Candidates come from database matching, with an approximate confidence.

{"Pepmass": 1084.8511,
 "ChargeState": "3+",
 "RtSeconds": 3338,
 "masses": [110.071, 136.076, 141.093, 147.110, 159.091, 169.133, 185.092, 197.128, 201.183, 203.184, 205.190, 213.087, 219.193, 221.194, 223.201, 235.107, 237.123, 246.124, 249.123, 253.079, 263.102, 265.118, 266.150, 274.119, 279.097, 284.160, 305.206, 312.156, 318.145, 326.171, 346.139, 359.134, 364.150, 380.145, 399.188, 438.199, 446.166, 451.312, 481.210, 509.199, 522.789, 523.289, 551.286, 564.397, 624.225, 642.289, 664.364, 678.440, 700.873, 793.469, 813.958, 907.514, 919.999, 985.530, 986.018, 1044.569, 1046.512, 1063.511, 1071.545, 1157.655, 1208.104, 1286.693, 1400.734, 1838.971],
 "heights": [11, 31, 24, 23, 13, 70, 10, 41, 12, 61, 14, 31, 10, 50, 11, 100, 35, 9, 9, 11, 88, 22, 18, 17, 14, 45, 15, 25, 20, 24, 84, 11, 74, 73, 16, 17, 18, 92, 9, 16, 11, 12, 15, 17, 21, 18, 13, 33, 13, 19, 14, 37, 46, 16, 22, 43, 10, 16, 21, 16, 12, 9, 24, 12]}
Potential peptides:
1) DFTYDPVSWGDMPDLINELHNDNIK(+304.21): 99%
PTMs: an iTRAQ 8-plex tag on K25
Molecular formula: C138[13C]7H214N35[15N]O47S
Calculated mass: 3251.5388 Da
Error: -2.3 ppm
Explained intensity: 80%
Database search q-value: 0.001
From protein: Alpha glucosidase (glu, Q9NFY8)
Location: 357-381
Precursor neutral mass: 3251.531 Da
Residues whose order the peaks leave open: Y4-V7, S8-W9, G10-D11, P13-D14
Labelled peaks: 110.071 is Imm-H, 136.076 is Imm-Y, 159.091 is Imm-W, 169.133 is internal-PV-CO, 185.092 is internal-DP-CO, 197.128 is internal-PV, 213.087 is internal-DP, 235.107 is a2, 237.123 is internal-TY-CO, 246.124 is internal-SW-CO, 249.123 is internal-FT, 263.102 is b2, 265.118 is internal-TY, 266.150 is internal-PVS-H2O, 274.119 is internal-SW, 279.097 is internal-YD, 284.160 is internal-PVS, 312.156 is internal-DPV, 326.171 is internal-PDL, 346.139 is b3-H2O, 359.134 is internal-WGD, 364.150 is b3, 380.145 is internal-TYD, 399.188 is internal-DPVS, 446.166 is internal-SWGD, 451.312 is y1, 509.199 is b4-H2O, 522.789 is y6^2, 523.289 is y6^2+i, 564.397 is y2, 624.225 is b5-H2O, 642.289 is internal-PVSWGD, 678.440 is y3, 700.873 is y9^2, 793.469 is y4, 813.958 is y11^2, 907.514 is y5, 919.999 is y13^2, 985.530 is y14^2, 1044.569 is y6, 1046.512 is y24^3, 1071.545 is y16^2, 1157.655 is y7, 1208.104 is y18^2, 1286.693 is y8, 1400.734 is y9, 1838.971 is y13

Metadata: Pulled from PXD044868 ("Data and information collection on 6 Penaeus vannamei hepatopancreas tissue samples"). Biological source: Penaeus vannamei. The sample: material: hepatopancreas; treatment: white spot syndrome virus infection; time: 12 h post infection. Protease used: trypsin. The peptides were measured on Q Exactive HF.